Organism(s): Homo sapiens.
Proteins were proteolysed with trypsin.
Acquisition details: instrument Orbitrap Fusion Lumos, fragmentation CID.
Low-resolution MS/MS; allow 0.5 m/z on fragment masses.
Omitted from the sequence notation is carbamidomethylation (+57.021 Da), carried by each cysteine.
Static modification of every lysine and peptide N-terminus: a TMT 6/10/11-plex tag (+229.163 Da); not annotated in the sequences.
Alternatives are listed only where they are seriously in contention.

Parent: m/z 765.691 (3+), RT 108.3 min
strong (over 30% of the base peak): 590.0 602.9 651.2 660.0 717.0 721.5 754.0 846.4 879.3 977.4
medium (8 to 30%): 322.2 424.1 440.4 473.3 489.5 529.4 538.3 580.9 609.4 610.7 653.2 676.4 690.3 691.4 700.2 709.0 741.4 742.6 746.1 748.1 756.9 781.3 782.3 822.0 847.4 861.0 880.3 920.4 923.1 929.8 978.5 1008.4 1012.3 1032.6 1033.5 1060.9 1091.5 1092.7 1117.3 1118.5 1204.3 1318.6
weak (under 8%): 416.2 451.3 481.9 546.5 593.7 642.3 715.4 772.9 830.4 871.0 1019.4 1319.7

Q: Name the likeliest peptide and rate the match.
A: SVLFGLMNSGT(ph)PEDSEFR
Conf.: 85%
Competing matches: SVLFGLMNS(ph)GTPEDSEFR (10%)

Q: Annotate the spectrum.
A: 322.2 = y2 | 416.2 = b2 | 451.3 = y3 | 481.9 = y8-H3PO4 2+ | 529.4 = b3 | 538.3 = y4 | 546.5 = b8 2+ | 580.9 = b9-H2O 2+ | 590.0 = b9 2+ | 593.7 = y10-H2O 2+ | 602.9 = y10 2+ | 609.4 = b10-H2O 2+ | 610.7 = y11-H3PO4 2+ | 653.2 = y5 | 660.0 = y11 2+ or b11-H3PO4 2+ | 676.4 = b4 or y12-H3PO4 2+ | 709.0 = b11 2+ | 715.4 = b5-H2O | 822.0 = b13 2+ | 830.4 = b14-H3PO4 2+ | 846.4 = b6 | 847.4 = b6 isotope | 879.3 = y7 | 880.3 = y7 isotope | 923.1 = b15 2+ | 977.4 = b7 | 978.5 = b7 isotope | 1012.3 = b17-H3PO4 2+ | 1019.4 = y9-H3PO4 | 1060.9 = b17 2+ | 1091.5 = b8 | 1117.3 = y9 | 1118.5 = y9 isotope | 1204.3 = y10 | 1318.6 = b11-H3PO4 or y11

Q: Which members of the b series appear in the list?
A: b2, b3, b6, b7, b8, b9, b11, b13, b15 and b17.

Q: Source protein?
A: Serine/threonine-protein kinase haspin (HASPIN, Q8TF76), residues 243 to 260.

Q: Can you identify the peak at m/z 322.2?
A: m/z 322.2, ion y2, the last 2 residues (FR), charge 1+.

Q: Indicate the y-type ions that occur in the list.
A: y2, y3, y4, y5, y7, y9 and y10.